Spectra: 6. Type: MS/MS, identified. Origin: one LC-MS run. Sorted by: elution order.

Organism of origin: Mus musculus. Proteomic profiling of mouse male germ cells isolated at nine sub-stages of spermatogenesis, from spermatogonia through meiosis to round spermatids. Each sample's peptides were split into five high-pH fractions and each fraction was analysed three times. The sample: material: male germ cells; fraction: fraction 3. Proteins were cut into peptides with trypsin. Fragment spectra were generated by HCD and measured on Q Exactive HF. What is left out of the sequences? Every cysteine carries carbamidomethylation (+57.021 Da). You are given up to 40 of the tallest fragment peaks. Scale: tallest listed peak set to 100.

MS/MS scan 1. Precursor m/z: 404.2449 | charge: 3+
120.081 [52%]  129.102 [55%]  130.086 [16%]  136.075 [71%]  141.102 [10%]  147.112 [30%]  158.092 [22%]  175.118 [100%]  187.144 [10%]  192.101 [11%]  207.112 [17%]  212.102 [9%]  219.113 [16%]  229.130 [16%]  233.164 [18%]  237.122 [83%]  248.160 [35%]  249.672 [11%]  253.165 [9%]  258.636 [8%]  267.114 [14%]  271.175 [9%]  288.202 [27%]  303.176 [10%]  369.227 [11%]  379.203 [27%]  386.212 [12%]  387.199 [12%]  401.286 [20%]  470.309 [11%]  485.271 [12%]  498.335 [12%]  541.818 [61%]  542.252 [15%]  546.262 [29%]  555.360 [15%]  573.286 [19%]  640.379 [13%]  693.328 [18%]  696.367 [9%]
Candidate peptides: {"KLREEGPIIR": 0.99}
Matched intensity: 31% | Bonds covered: 7 of 9 | Measured neutral mass: 1209.713 Da
Matched peaks: 175.118 is y1; 541.818 is y9 2+; 288.202 is y2; 158.092 is y1-NH3; 401.286 is y3; 555.360 is y5; 485.271 is y8 2+; 498.335 is y4; 249.672 is y4 2+; 696.367 is b6-NH3; 271.175 is y2-NH3

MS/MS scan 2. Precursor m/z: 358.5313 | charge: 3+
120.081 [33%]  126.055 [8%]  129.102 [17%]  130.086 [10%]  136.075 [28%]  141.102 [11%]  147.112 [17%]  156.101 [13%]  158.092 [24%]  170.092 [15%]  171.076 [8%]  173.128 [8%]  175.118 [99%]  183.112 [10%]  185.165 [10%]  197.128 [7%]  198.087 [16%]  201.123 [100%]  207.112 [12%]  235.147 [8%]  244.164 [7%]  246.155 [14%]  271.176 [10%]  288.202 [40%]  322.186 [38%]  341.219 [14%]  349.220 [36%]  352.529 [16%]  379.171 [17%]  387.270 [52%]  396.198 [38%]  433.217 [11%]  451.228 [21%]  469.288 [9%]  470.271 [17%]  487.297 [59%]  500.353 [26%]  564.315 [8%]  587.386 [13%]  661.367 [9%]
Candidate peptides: {"QQRPLEFR": 0.99}
Matched intensity: 34% | Bonds covered: 5 of 7 | Measured neutral mass: 1072.572 Da
Matched peaks: 175.118 is y1; 322.186 is y2; 396.198 is b3-NH3; 120.081 is Imm-F; 158.092 is y1-NH3; 451.228 is y3; 352.529 is p-H2O 3+; 207.112 is b3 2+; 433.217 is y3-H2O; 661.367 is y5; 564.315 is y4

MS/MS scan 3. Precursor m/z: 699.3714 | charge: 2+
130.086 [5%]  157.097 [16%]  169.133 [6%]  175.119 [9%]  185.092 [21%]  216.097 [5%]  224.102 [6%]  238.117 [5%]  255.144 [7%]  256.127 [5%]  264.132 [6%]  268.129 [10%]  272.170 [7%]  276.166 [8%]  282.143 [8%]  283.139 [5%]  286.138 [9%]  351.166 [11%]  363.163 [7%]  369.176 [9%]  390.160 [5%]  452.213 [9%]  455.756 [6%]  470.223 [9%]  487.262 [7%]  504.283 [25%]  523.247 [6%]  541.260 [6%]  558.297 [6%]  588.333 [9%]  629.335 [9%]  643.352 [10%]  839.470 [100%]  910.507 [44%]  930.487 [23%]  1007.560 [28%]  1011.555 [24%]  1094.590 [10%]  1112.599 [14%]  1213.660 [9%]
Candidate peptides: {"SPTTTAPVSAAAAPR": 0.99}
Matched intensity: 61% | Bonds covered: 8 of 14 | Measured neutral mass: 1396.728 Da
Matched peaks: 839.470 is y9; 910.507 is y10; 1011.555 is y11; 185.092 is b2; 157.097 is a2; 1112.599 is y12; 1094.590 is y12-H2O; 268.129 is b3-H2O; 643.352 is y7; 1213.660 is y13; 175.119 is y1; 369.176 is b4-H2O; 470.223 is b5-H2O; 286.138 is b3; 272.170 is y2; 255.144 is y2-NH3; 541.260 is b6-H2O; 455.756 is y10 2+

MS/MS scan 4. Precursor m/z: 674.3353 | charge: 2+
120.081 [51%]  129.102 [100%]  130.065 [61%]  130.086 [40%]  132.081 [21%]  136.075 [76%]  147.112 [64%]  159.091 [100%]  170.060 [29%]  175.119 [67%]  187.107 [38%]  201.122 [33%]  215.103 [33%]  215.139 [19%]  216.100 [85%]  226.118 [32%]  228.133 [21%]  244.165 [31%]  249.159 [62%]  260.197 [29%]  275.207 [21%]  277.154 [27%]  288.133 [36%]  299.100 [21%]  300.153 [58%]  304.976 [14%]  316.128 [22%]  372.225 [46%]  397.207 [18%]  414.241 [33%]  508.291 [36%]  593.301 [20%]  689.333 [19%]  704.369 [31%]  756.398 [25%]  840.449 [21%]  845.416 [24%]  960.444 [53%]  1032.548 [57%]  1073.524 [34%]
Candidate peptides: {"WESQLWQDKK": 0.90}
Matched intensity: 32% | Bonds covered: 4 of 9 | Measured neutral mass: 1346.656 Da
Matched peaks: 129.102 is y1-H2O; 159.091 is Imm-W; 147.112 is y1; 1032.548 is y8; 372.225 is y3-H2O; 130.086 is y1-NH3; 288.133 is a2; 704.369 is y5; 316.128 is b2; 275.207 is y2

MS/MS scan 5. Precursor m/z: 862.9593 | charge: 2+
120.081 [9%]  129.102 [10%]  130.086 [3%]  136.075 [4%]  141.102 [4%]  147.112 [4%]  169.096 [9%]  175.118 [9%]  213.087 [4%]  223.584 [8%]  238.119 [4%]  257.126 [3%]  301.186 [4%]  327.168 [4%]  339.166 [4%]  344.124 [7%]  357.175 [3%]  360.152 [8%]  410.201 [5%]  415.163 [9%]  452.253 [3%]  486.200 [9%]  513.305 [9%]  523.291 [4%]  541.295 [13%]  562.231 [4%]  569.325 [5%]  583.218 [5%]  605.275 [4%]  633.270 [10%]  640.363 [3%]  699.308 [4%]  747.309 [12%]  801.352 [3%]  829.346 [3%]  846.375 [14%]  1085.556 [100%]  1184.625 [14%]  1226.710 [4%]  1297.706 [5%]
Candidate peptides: {"APASTLVPGVSEVSASPR": 0.90}
Matched intensity: 51% | Bonds covered: 6 of 17 | Measured neutral mass: 1723.904 Da
Matched peaks: 1085.556 is y11; 1184.625 is y12; 541.295 is b6; 175.118 is y1; 169.096 is b2; 410.201 is b5-H2O; 569.325 is int PASTLV; 1297.706 is y13; 327.168 is b4; 523.291 is b6-H2O; 141.102 is a2; 640.363 is b7; 357.175 is int PAST

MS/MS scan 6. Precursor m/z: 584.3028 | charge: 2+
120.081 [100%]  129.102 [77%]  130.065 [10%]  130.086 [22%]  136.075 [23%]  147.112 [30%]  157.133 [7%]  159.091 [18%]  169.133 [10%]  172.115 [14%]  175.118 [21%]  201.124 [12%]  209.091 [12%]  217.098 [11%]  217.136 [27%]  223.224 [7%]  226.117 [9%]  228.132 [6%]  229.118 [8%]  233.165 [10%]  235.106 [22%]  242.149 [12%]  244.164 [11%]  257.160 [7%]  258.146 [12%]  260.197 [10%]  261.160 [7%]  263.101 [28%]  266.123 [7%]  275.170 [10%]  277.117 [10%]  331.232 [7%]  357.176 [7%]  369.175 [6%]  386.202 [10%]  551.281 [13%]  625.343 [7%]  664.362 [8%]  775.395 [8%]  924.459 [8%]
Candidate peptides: {"FDLQLFEQK": 0.99}
Matched intensity: 64% | Bonds covered: 5 of 8 | Measured neutral mass: 1166.591 Da
Matched peaks: 120.081 is Imm-F; 129.102 is y1-H2O; 147.112 is y1; 263.101 is b2; 235.106 is a2; 130.086 is y1-NH3; 551.281 is y4; 242.149 is int LQ; 258.146 is y2-NH3; 201.124 is int DL-CO; 275.170 is y2; 277.117 is int FE; 386.202 is y3-H2O; 233.165 is int LF-CO; 664.362 is y5; 229.118 is int DL; 775.395 is y6-NH3; 261.160 is int LF; 257.160 is y2-H2O; 357.176 is int DLQ